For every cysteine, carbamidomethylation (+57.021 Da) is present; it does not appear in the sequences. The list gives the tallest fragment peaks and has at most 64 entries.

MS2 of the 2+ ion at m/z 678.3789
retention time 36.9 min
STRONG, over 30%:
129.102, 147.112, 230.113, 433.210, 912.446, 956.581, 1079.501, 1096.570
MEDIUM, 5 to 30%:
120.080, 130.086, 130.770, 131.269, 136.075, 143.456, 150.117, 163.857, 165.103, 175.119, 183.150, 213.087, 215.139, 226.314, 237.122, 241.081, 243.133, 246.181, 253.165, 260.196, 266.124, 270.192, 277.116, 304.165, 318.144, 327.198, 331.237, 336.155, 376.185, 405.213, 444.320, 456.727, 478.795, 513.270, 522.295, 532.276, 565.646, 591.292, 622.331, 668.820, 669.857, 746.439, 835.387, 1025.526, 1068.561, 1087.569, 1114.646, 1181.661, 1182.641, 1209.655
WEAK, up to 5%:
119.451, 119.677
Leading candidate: LRPAETEDIAIK
Certainty: very likely, 90%
Next best: -
Theoretical neutral mass: 1354.7456 Da; Error: -1.8 ppm; Matched intensity: 41%; Bonds covered: 5 of 11; Source protein: ATP-binding cassette sub-family C member 9 (ABCC9, O60706); Residues: 662-673; Observed mass: 1354.743 Da
Fragment matches: 129.102 = y1-18; 130.086 = y1-17; 147.112 = y1; 253.165 = b2-17; 260.196 = y2; 270.192 = b2; 331.237 = y3; 444.320 = y4; 456.727 = b8^2; 513.270 = b9^2; 912.446 = b8; 1025.526 = b9; 1068.561 = y10-18; 1096.570 = b10; 1181.661 = a11; 1209.655 = b11

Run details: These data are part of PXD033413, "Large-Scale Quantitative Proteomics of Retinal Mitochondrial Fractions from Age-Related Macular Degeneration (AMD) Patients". Taxon: Homo sapiens. Conditions of this sample: material: retinal pigment epithelium, organelle-enriched fraction; clinical group: early AMD (Minnesota Grading System stage 2). The proteins were cleaved with trypsin. Measurements were performed with Orbitrap Fusion Lumos as the instrument.